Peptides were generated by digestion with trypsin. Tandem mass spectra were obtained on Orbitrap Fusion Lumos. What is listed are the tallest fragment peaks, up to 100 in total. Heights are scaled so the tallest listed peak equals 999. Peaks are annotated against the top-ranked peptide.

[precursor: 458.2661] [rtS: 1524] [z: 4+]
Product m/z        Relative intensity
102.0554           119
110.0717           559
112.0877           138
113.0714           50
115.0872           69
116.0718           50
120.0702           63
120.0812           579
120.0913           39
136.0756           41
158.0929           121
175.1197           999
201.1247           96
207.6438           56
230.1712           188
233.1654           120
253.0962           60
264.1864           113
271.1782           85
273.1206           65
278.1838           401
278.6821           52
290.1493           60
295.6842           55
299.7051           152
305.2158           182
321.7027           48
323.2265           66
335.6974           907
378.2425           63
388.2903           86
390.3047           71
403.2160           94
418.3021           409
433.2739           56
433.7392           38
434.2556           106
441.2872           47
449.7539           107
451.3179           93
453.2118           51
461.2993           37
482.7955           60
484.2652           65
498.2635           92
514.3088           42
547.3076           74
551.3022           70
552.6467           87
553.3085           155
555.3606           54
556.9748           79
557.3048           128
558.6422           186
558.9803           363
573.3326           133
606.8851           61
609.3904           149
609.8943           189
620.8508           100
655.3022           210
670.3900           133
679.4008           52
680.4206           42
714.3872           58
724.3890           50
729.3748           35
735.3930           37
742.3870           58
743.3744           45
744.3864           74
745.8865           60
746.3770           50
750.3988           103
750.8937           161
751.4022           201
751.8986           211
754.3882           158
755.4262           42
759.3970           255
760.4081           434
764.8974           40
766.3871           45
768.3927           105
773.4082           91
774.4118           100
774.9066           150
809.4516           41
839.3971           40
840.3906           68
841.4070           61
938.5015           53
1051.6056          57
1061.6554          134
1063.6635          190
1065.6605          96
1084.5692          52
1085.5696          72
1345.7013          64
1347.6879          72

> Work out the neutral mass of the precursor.
From (m/z − 1.00728) × 4 we get 1829.035 Da.

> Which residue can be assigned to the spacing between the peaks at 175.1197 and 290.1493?
Gap 115.0296: aspartate (D), residue mass 115.0269.

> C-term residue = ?
R, arginine.

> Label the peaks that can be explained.
175.1197 = y1, 290.1493 = y2, 482.7955 = y5++, 547.3076 = y6++, 620.8508 = y7++, 434.2556 = b1, 295.6842 = b2++, 433.7392 = b4++, 498.2635 = b5++, 514.3088 = b7+++, 552.6467 = b8+++, 158.0929 = y1-NH3, 273.1206 = y2-NH3, 573.3326 = b2-NH3, 102.0554 = imm(E), 112.0877 = imm(R-NH3), 120.0812 = imm(F), 305.2158 = intact tag

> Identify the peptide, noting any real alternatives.
1. [TMTpro]-ERFEEIK[TMTpro]DR - near certain, 99%

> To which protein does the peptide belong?
Calcium-dependent secretion activator 2 (Cadps2, Q8BYR5), residues 743 to 751.

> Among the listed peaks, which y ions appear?
y1, y2, y5, y6 and y7.

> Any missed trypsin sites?
Total missed: 2 (after R2 and K7).

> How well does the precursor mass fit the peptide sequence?
m/z calculated: 458.2646. Resulting error: +3.3 ppm.